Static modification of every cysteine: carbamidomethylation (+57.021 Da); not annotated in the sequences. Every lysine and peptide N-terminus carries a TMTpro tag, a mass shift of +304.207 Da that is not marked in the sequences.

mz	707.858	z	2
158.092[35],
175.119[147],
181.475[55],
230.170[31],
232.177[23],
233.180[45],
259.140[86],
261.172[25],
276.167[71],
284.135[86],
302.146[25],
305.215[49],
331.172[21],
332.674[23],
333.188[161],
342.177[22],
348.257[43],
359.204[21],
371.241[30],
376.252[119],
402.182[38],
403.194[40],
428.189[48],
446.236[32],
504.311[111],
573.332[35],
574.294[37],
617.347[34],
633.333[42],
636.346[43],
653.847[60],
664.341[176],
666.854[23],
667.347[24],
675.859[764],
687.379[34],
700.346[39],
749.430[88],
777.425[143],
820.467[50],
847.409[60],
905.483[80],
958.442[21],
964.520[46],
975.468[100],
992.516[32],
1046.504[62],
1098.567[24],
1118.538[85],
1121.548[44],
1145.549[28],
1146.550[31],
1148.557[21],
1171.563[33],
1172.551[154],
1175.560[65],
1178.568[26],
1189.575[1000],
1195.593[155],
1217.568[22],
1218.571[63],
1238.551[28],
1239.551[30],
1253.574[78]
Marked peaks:
175.119	y_1
276.167	y_2
376.252	b_1
504.311	b_2
664.341	b_3
777.425	b_4
905.483	b_5
992.516	b_6
158.092	y_1-NH3
259.140	y_2-NH3
359.204	y_3-CH4SO
446.236	y_4-CH4SO
574.294	y_5-CH4SO
687.379	y_6-CH4SO
847.409	y_7-CH4SO
975.468	y_8-CH4SO
1121.548	b_7-H2O
348.257	a_1
636.346	a_3
749.430	a_4
964.520	a_6
675.859	precursor-CH4SO++
402.182	int(QCI)
305.215	whole tag
Peptide: AQCIQSM(ox)TR (prob. 99%)
Modified residues: oxidation on M7
Backbone bonds with an ion: 8 of 8
Measured neutral mass: 1413.701 Da
Residues whose order the peaks leave open: none

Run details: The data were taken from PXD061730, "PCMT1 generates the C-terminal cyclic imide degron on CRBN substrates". Organisms in this study: Homo sapiens and Mus musculus. Digestion: trypsin. Run on Orbitrap Eclipse, fragmented with HCD.